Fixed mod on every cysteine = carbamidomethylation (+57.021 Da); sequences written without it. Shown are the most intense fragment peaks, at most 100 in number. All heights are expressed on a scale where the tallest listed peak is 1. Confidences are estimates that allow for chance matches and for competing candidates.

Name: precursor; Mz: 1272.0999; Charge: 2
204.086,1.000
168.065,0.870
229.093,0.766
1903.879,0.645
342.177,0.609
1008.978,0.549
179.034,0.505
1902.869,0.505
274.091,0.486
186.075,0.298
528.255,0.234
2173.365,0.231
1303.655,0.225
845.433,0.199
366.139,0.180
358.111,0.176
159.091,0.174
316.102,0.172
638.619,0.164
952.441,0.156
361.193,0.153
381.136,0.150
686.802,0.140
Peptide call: (carb)-NAIWIGGSCTHTLEDINAWWR
Est. probability: 0.35
Close rivals: anything else [0.65]
Neutral mass: 2542.185 Da
Peak assignments: 361.193 -> y2, 845.433 -> y6, 1303.655 -> y10, 1902.869 -> y16, 229.093 -> b2, 342.177 -> b3, 528.255 -> b4, 159.091 -> imm W, 1903.879 -> y16 isotope

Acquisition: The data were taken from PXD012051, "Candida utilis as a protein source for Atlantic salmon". Sample organism: Salmo salar. Conditions of this sample: material: blood plasma. Proteins were proteolysed with trypsin. Acquisition instrument: Q Exactive.